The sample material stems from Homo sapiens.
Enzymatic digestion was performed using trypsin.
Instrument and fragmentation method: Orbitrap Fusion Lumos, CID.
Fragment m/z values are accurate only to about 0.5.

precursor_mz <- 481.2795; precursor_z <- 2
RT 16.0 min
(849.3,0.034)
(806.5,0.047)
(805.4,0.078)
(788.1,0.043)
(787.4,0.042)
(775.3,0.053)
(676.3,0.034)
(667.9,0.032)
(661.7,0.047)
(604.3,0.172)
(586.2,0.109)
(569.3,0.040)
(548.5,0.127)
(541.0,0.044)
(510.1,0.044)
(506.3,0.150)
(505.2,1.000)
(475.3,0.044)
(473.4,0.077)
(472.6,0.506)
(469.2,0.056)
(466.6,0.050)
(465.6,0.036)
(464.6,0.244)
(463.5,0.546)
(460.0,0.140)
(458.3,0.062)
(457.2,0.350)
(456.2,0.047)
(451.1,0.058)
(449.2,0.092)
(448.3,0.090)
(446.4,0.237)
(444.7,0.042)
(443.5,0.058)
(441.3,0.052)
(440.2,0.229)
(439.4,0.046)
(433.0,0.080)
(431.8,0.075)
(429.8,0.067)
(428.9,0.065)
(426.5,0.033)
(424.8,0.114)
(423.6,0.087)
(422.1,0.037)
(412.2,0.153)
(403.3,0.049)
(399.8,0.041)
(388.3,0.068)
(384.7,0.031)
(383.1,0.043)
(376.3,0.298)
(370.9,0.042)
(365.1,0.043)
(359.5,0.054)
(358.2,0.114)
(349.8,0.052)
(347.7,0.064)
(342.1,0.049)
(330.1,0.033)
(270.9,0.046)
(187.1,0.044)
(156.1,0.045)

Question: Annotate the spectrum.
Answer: 376.3 y1, 505.2 y2, 604.3 y3, 775.3 y5, 187.1 b2, 358.2 b4, 457.2 b5, 586.2 b6, 440.2 b5-17, 330.1 a4, 472.6 precursor-18(2+), 441.3 b5-17 13C, 458.3 b5 13C, 506.3 y2 13C

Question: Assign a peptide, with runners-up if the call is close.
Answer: VSGNVEK(+229.16) [secure]

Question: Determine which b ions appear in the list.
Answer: b2, b4, b5 and b6.

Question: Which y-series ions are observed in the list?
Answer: y1, y2, y3 and y5.

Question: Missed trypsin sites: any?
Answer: Missed sites: 0.